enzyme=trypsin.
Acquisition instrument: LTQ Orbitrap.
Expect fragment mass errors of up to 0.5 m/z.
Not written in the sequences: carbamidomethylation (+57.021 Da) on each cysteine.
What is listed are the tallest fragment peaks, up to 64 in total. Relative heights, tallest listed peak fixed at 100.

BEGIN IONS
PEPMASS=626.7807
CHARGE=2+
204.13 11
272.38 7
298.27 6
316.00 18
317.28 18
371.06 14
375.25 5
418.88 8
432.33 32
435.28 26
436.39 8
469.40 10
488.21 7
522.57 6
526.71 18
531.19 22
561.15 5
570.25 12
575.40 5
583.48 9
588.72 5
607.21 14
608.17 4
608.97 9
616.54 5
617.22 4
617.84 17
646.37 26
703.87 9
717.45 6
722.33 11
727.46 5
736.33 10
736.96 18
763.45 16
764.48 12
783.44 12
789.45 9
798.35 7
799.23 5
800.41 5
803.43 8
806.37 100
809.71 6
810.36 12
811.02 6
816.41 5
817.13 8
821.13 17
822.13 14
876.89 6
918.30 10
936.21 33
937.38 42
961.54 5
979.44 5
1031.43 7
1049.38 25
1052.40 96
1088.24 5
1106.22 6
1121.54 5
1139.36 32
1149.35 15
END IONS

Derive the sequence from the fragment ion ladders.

In neutral form, the 2+ precursor at m/z 626.7807 has a mass of 1251.547 Da.

Here is the y series, read from the C-terminus and starting from water plus a proton (19.018):
y2 204.13: +185.11 = perhaps A + N, or G + K/Q (order unknown)
y3 317.28: +113.15 = L/I
y4 432.33: +115.05 = D
y5 531.19: +98.86 = V
y6 646.37: +115.18 = D
y7 806.37: +160.00 = C(+57.02)
y8 937.38: +131.01 = M
y9 1052.40: +115.02 = D
y10 1139.36: +86.96 = S
Mass difference, last y ion to MH+: 113.19 = L/I

b series | from N-terminus | start H+ (1.007):
b ion 316.00: +314.99 = perhaps E + W (order unknown)
b ion 607.21: +291.21 = perhaps C(+57.02) + M, or K/Q + Y (order unknown)
b ion 722.33: +115.12 = D
b ion 821.13: +98.80 = V
b ion 936.21: +115.08 = D
b ion 1049.38: +113.17 = L/I
b ion 1106.22: +56.84 = G
What remains between the final b ion and the whole peptide (MH+, less water)? 128.32 = K/Q

LSDMCDVDLGK is the matched peptide, and its calculated mass is 1251.548 Da. These steps cannot tell L from I or K from Q.

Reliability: very high
Labelled peaks: 204.13 is y2, 298.27 is b3-H2O, 316.00 is b3, 317.28 is y3, 432.33 is y4, 469.40 is y8^2, 526.71 is y9^2, 531.19 is y5, 570.25 is y10^2, 607.21 is b5, 608.17 is b5 isotope, 617.84 is p-H2O^2, 646.37 is y6, 722.33 is b6, 806.37 is y7, 821.13 is b7, 918.30 is b8-H2O, 936.21 is b8, 937.38 is y8, 1031.43 is b9-H2O, 1049.38 is b9, 1052.40 is y9, 1106.22 is b10, 1121.54 is y10-H2O, 1139.36 is y10